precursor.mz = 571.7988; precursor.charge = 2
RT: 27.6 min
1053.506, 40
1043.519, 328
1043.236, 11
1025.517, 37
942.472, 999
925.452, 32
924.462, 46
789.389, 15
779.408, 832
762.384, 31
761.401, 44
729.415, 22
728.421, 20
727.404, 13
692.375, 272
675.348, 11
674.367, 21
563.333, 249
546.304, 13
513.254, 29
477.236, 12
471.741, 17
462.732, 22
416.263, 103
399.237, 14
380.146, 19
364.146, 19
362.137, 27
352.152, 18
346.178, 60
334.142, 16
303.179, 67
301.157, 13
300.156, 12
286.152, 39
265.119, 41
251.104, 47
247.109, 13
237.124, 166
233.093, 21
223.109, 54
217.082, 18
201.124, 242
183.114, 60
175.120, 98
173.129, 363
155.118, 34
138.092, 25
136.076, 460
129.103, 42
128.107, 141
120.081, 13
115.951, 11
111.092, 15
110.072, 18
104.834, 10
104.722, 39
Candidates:
1) VTYSEFLQR (confidence 99%)
Elemental formula: C52H79N13O16
Bonds covered: 8 of 8
Protein match: ATP-dependent zinc metalloprotease FtsH (ftsH, Q72CK5)
Protein positions: 35-43
Neutral mass: 1141.583 Da
Stretches of unproven order: none
Peak annotations:
mz,ion
175.120,y(1)
303.179,y(2)
416.263,y(3)
563.333,y(4)
692.375,y(5)
779.408,y(6)
942.472,y(7)
471.741,y(7) 2+
1043.519,y(8)
201.124,b(2)
286.152,y(2)-NH3
399.237,y(3)-NH3
546.304,y(4)-NH3
674.367,y(5)-H2O
675.348,y(5)-NH3
761.401,y(6)-H2O
762.384,y(6)-NH3
924.462,y(7)-H2O
925.452,y(7)-NH3
462.732,y(7)-H2O 2+
1025.517,y(8)-H2O
513.254,y(8)-H2O 2+
183.114,b(2)-H2O
346.178,b(3)-H2O
173.129,a(2)
217.082,SE internal
223.109,YS-CO internal
233.093,YS-H2O internal
237.124,TY-CO internal
247.109,TY-H2O internal
251.104,YS internal
265.119,TY internal
334.142,TYS-H2O internal
352.152,TYS internal
362.137,YSE-H2O internal
380.146,YSE internal
477.236,SEFL internal
120.081,imm(F)
136.076,imm(Y)

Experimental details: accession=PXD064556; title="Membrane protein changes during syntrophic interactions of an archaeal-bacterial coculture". The study's record names Nitratidesulfovibrio vulgaris str. Hildenborough and Methanococcus maripaludis S2. Sample conditions: material: whole cells; medium: CCMA medium, anaerobic, 37 °C; time: stationary phase. Proteins were proteolysed with trypsin. Recorded with HCD fragmentation (instrument: Orbitrap Exploris 480).